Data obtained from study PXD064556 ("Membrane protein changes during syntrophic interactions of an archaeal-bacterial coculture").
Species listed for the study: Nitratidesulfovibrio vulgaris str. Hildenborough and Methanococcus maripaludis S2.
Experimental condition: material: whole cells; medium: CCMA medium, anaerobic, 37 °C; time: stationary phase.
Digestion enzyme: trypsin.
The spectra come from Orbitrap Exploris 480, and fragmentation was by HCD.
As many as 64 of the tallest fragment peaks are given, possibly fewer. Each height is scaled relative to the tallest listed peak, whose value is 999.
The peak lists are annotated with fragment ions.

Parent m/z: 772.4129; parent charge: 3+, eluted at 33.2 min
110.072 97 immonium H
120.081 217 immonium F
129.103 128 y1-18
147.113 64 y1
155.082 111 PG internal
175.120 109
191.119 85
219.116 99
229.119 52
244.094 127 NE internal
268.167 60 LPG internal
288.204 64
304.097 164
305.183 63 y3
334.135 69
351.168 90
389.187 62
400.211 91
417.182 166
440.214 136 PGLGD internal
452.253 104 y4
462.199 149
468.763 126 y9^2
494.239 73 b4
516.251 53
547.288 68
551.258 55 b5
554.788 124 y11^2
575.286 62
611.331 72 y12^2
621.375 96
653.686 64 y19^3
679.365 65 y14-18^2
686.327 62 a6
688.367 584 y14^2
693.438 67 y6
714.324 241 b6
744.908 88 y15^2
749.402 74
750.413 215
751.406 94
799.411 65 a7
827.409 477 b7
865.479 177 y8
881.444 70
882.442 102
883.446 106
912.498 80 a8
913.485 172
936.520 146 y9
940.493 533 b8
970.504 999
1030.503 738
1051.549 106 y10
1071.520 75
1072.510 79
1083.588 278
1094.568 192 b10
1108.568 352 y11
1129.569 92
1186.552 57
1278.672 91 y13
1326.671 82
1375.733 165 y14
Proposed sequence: LNEHGYILPGLGDAGDKIFGTK
Certainty: 0.99
Next best: none close
Formula: C105H163N27O32
Calculated mass: 2314.1957 Da
Backbone bonds with an ion: 16 of 21
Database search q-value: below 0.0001
Protein: Uracil phosphoribosyltransferase (upp, Q72DA4)
Protein positions: 187-208
Species: Nitratidesulfovibrio vulgaris
Residues the ladder does not order: L1-E3, G15-D16, K17-I18, G20-T21